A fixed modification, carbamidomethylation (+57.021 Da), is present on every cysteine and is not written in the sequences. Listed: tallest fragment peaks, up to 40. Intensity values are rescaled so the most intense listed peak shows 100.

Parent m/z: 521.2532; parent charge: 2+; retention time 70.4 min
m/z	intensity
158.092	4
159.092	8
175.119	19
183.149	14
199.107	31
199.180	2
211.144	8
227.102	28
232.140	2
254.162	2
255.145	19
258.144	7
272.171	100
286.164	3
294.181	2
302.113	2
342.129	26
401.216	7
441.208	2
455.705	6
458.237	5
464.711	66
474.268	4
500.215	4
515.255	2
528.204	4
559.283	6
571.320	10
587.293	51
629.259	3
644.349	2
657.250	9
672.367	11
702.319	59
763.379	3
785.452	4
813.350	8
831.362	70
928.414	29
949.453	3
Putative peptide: LPEDWEPR (confident, 99%)
Calculated monoisotopic mass: 1040.4927 Da; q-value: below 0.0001; Protein match: Arginine--tRNA ligase (argS, Q5LQI6); Species: Ruegeria pomeroyi; Order not fixed by the main ion series: none
Fragment ions: 175.119 is y1 +R, 272.171 is y2 +P, 401.216 is y3 +E, 587.293 is y4 +W, 702.319 is y5 +D, 831.362 is y6 +E, 928.414 is y7 +P, 464.711 is y7(2+), 211.144 is b2 +LP, 158.092 is y1-NH3, 254.162 is y2-H2O, 255.145 is y2-NH3, 813.350 is y6-H2O, 455.705 is y7-H2O(2+), 183.149 is a2, 199.107 is int PE-CO, 227.102 is int PE, 302.113 is int DW, 342.129 is int PED, 528.204 is int PEDW, 657.250 is int PEDWE, 159.092 is W immonium

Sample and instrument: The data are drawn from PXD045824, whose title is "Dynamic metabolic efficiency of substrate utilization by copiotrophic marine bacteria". The study's record names Alteromonas macleodii and Ruegeria pomeroyi DSS-3. Sample details: strain: DSS-3; material: cells; medium: acetate. The digesting enzyme was trypsin. The measurements were made on Orbitrap Fusion.